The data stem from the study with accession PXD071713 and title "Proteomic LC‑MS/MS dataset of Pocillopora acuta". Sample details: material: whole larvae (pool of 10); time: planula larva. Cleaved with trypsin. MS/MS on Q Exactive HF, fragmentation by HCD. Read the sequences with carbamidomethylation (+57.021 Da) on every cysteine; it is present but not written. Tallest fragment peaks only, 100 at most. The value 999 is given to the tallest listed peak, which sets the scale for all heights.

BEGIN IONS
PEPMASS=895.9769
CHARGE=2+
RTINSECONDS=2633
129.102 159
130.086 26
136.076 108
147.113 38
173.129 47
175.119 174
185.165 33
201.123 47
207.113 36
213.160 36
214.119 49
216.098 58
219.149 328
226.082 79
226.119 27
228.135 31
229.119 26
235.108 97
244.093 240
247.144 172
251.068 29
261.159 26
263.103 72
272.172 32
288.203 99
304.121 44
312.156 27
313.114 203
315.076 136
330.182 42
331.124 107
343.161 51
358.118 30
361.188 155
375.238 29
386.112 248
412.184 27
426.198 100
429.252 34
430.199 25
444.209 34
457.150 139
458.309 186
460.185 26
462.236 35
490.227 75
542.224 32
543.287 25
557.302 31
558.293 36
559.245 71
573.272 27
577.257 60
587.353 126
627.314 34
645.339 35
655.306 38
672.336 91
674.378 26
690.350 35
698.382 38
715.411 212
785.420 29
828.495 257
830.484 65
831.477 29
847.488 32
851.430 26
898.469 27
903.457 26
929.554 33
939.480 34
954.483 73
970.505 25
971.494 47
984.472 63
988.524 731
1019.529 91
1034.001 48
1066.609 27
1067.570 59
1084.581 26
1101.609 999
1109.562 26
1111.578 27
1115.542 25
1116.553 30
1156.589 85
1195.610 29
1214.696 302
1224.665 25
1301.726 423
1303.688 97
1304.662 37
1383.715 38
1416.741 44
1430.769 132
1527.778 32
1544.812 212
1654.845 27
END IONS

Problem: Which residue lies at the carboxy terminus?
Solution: R = arginine.

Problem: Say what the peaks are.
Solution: 175.119 is y1 | 288.203 is y2 | 458.309 is y4 | 587.353 is y5 | 715.411 is y6 | 828.495 is y7 | 988.524 is y8 | 1101.609 is y9 | 1214.696 is y10 | 1301.726 is y11 | 1430.769 is y12 | 1544.812 is y13 | 247.144 is b2 | 361.188 is b3 | 490.227 is b4 | 577.257 is b5 | 690.350 is b6 | 698.382 is y6-NH3 | 971.494 is y8-NH3 | 1084.581 is y9-NH3 | 1527.778 is y13-NH3 | 672.336 is b6-H2O | 785.420 is b7-H2O | 219.149 is a2 | 462.236 is a4 | 173.129 is internal SI-CO | 201.123 is internal SI | 214.119 is internal VN | 216.098 is internal NE-CO | 226.082 is internal NE-H2O | 244.093 is internal NE | 313.114 is internal NES-H2O | 331.124 is internal NES | 343.161 is internal VNE | 444.209 is internal NESI

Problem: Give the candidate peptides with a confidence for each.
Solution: FVNESILCLQEGILR - 0.99

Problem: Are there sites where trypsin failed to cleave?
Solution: No, none.

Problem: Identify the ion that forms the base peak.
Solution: m/z 1101.609 is due to y9, that is, the last 9 residues (LCLQEGILR), charge 1+.